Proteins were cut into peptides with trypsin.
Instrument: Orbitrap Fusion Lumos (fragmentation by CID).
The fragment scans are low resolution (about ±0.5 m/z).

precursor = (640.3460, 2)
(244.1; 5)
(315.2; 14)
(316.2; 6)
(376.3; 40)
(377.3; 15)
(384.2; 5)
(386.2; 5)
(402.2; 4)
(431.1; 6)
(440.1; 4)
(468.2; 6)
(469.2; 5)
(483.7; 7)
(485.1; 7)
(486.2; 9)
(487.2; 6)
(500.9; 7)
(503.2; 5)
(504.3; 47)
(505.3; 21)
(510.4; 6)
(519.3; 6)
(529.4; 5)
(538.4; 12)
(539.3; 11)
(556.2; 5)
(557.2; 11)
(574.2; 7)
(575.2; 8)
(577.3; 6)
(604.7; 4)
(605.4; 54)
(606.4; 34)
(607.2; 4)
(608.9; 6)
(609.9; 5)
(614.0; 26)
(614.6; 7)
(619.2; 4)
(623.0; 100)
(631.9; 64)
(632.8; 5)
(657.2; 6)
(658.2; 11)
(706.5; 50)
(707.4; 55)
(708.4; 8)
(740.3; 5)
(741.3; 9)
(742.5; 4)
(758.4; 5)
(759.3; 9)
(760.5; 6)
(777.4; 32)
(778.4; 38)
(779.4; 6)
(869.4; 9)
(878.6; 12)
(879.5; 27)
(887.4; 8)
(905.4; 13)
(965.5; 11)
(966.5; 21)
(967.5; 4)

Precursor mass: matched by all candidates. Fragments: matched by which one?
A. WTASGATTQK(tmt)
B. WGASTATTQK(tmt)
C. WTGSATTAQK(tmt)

WGASTATTQK(tmt), listed as B.

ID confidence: confident, 99%
Ions assigned: 376.3 (y1), 504.3 (y2), 605.4 (y3), 706.5 (y4), 777.4 (y5), 878.6 (y6), 965.5 (y7), 244.1 (b2), 315.2 (b3), 402.2 (b4), 503.2 (b5), 574.2 (b6), 538.4 (y9-H2O²⁺), 384.2 (b4-H2O), 485.1 (b5-H2O), 556.2 (b6-H2O), 758.4 (b8-H2O), 887.4 (b9-NH3), 486.2 (y2-H2O or b5-NH3), 505.3 (y2 iso1)